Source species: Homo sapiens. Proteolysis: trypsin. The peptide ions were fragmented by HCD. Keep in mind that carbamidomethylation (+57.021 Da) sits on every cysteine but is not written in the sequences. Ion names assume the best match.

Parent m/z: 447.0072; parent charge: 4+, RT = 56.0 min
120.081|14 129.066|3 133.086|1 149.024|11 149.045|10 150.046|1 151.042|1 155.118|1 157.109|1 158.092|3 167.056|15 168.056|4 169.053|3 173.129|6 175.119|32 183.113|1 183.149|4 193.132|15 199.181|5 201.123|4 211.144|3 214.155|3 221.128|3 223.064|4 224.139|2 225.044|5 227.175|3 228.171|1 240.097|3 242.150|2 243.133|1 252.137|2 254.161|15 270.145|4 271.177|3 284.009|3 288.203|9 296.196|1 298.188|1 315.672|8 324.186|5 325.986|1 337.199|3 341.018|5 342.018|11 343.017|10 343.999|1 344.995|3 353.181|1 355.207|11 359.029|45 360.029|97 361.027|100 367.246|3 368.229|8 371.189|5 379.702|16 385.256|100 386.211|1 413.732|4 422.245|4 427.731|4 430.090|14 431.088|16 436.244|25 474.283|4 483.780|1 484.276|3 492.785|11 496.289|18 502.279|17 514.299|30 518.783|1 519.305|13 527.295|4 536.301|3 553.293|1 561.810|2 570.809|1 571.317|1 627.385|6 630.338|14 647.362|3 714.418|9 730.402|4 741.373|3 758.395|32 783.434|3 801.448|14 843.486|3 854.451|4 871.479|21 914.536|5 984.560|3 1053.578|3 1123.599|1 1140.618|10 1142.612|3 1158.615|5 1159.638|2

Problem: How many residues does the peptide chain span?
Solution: 15 residues long.

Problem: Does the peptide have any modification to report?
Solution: No, none.

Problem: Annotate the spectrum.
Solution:
y3+ 385.256
y1+ 175.119
b6+ 758.395
y4+ 514.299
b7++ 436.244
b7+ 871.479
y4-H2O+ 496.289
b4+ 502.279
b6++ 379.702
b2+ 254.161
y3++ 193.132
b5+ 630.338
immonium F 120.081
y7+ 801.448
b3+ 355.207
b8++ 492.785
b10-H2O+ 1140.618
y6+ 714.418
y2+ 288.203
y3-NH3+ 368.229
b5++ 315.672
internal-LS-CO 173.129
y5+ 627.385
b6-NH3++ 371.189
y8+ 914.536
internal-LL-CO 199.181
a4+ 474.283
b9-H2O++ 527.295
b7-NH3+ 854.451
internal-PL-CO 183.149
internal-LS 201.123
a6+ 730.402
b7-NH3++ 427.731
b3-H2O+ 337.199
y7-H2O+ 783.434
y3-H2O+ 367.246
internal-LL 227.175
b9++ 536.301
b8+ 984.560
b9-H2O+ 1053.578
b6-NH3+ 741.373
y1-NH3+ 158.092
internal-PL 211.144
internal-QL-CO 214.155
a7+ 843.486
y2-NH3+ 271.177
internal-QL 242.150
internal-IE 243.133
b8-H2O++ 483.780
internal-LS-H2O 183.113
y1-H2O+ 157.109
b10-H2O++ 570.809

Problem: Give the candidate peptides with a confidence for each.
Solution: RPTFQQLLSSIEPLR
Match confidence: almost certain

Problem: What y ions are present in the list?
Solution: y1, y2, y3, y4, y5, y6, y7 and y8.

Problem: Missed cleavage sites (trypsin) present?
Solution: None present.